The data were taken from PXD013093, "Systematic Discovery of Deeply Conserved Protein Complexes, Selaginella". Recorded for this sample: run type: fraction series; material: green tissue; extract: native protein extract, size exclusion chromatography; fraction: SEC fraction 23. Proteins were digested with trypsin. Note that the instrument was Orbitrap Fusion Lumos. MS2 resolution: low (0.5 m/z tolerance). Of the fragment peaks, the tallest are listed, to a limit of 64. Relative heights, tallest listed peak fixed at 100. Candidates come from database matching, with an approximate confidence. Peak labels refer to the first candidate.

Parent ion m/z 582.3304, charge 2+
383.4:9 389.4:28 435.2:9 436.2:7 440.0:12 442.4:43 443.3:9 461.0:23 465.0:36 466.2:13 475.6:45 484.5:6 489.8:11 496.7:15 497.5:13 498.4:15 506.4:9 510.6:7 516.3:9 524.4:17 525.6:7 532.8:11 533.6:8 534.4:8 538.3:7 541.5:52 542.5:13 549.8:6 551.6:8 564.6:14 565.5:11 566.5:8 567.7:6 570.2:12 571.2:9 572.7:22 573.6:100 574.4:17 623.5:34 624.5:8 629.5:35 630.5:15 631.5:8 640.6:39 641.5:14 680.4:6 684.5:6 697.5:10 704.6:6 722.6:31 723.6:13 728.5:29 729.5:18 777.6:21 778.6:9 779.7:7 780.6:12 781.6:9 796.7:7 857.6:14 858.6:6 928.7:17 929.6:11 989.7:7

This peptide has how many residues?
Length: 11 residues.

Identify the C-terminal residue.
It is arginine (R).

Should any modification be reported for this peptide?
No, there is none to report.

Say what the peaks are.
parent-H2O^2 573.6; y5 541.5; y9^2 475.6; y4 442.4; y6 640.6; b6 623.5; b7 722.6; y7^2 389.4; y7 777.6; b5 524.4; y6 M+1 641.5; b7 M+1 723.6; y5 M+1 542.5; y8^2 440.0; b5-H2O 506.4; y7 M+1 778.6; y4 M+1 443.3; b6 M+1 624.5; b5 M+1 525.6; b10 989.7; b7-H2O 704.6

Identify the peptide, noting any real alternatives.
VDATHVVPGIR
P(correct): 0.99
Next best: none